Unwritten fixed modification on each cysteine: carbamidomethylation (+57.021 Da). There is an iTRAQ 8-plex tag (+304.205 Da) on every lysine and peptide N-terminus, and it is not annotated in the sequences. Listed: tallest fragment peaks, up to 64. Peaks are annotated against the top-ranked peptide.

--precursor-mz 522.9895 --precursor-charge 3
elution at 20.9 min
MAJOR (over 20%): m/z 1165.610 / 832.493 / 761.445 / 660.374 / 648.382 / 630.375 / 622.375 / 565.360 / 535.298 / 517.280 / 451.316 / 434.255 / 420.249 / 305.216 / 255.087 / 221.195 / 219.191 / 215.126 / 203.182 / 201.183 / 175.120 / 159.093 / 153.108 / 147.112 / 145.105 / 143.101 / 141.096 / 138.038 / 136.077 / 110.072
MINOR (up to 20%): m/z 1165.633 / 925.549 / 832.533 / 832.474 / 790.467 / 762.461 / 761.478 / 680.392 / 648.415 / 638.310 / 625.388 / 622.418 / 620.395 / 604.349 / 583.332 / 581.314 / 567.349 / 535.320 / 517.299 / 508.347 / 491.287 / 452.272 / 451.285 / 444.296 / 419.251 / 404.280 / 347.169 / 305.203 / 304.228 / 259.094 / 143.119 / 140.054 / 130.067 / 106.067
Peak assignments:
* 451.32 = y1
* 508.35 = y2
* 565.36 = y3
* 622.38 = y4
* 434.26 = b1
* 535.30 = b2
* 648.38 = b3
* 761.48 = b4
* 832.49 = b5
* 517.30 = b2-H2O
* 630.38 = b3-H2O
* 620.40 = a3
First choice: ETILALGGGK, probability 99%
PTMs: only the fixed ones; Elemental formula: C56[13C]14H123N17[15N]2O20; Theoretical neutral mass: 1565.9602 Da; Error: -8.6 ppm; Bond coverage: 9 of 9; Measured neutral mass: 1565.947 Da; Residues whose order the peaks leave open: none

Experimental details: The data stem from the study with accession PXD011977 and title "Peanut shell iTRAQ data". The origin of the sample is Arachis hypogaea. Sample conditions: run type: fraction series; material: shell; extract: high-pH reversed-phase peptide fraction; itraq channels: mixed treatment conditions. Peptides were produced with trypsin as the protease. Measurements were performed with TripleTOF 5600 as the instrument.